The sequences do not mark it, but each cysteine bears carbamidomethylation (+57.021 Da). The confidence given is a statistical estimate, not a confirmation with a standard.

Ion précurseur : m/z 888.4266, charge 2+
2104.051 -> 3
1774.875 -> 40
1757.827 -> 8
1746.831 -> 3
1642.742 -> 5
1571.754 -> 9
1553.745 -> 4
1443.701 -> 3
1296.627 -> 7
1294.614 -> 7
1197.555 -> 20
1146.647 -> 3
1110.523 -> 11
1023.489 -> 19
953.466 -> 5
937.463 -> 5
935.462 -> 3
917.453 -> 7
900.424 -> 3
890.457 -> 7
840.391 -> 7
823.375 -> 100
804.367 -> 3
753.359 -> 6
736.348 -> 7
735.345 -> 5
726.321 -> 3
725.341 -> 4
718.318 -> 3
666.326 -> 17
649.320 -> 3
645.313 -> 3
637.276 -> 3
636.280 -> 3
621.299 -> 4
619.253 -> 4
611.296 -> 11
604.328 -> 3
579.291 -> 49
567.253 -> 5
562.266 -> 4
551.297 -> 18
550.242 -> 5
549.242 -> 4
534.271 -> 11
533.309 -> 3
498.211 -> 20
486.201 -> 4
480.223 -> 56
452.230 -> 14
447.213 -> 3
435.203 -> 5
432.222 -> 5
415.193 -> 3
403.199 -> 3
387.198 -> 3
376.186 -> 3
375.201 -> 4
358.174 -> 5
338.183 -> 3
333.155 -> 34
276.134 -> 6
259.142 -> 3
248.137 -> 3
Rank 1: GFQFVSSSLPDICYR
ID confidence: secure, 99%
PTMs: only the fixed ones | Chemical formula: C80H118N20O24S | Monoisotopic mass: 1774.8349 Da | Mass error: +2.1 ppm | Share of listed intensity explained: 70% | Backbone bonds with an ion: 12 of 14 | Source protein: CCHC-type zinc finger nucleic acid binding protein (CNBP, P62633)
Fragment assignments:
2104.051 -> 3 (?)
1774.875 -> 40 (?)
1757.827 -> 8 (?)
1746.831 -> 3 (?)
1642.742 -> 5 (?)
1571.754 -> 9 (y13)
1553.745 -> 4 (y13-H2O)
1443.701 -> 3 (y12)
1296.627 -> 7 (y11)
1294.614 -> 7 (?)
1197.555 -> 20 (y10)
1146.647 -> 3 (?)
1110.523 -> 11 (y9)
1023.489 -> 19 (y8)
953.466 -> 5 (b9)
937.463 -> 5 (?)
935.462 -> 3 (b9-H2O)
917.453 -> 7 (?)
900.424 -> 3 (?)
890.457 -> 7 (?)
840.391 -> 7 (b8)
823.375 -> 100 (y6)
804.367 -> 3 (?)
753.359 -> 6 (b7)
736.348 -> 7 (?)
735.345 -> 5 (b7-H2O)
726.321 -> 3 (y5)
725.341 -> 4 (?)
718.318 -> 3 (?)
666.326 -> 17 (b6)
649.320 -> 3 (?)
645.313 -> 3 (?)
637.276 -> 3 (?)
636.280 -> 3 (?)
621.299 -> 4 (?)
619.253 -> 4 (?)
611.296 -> 11 (y4)
604.328 -> 3 (?)
579.291 -> 49 (b5)
567.253 -> 5 (?)
562.266 -> 4 (b5-NH3)
551.297 -> 18 (a5)
550.242 -> 5 (?)
549.242 -> 4 (?)
534.271 -> 11 (?)
533.309 -> 3 (?)
498.211 -> 20 (y3)
486.201 -> 4 (int(PDIC))
480.223 -> 56 (b4)
452.230 -> 14 (a4)
447.213 -> 3 (?)
435.203 -> 5 (?)
432.222 -> 5 (?)
415.193 -> 3 (?)
403.199 -> 3 (?)
387.198 -> 3 (?)
376.186 -> 3 (?)
375.201 -> 4 (int(QFV))
358.174 -> 5 (?)
338.183 -> 3 (y2)
333.155 -> 34 (b3)
276.134 -> 6 (int(FQ))
259.142 -> 3 (?)
248.137 -> 3 (int(FQ-CO))

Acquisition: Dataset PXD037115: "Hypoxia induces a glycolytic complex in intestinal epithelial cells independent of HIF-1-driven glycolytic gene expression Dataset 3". This one is from Homo sapiens. The study asks how hypoxia promotes glycolysis beyond HIF-1-driven transcription of glycolytic enzymes. Rate-limiting glycolytic enzymes were immunoprecipitated from Caco-2 intestinal epithelial cells kept in normoxia or hypoxia (1% O2), and their interactomes were analysed by mass spectrometry. Sample details: strain: Caco-2; material: cells. Proteins were digested with trypsin. Instrument: Q Exactive. Processing: isotope clusters collapsed and converted to charge 1; other peaks left as measured.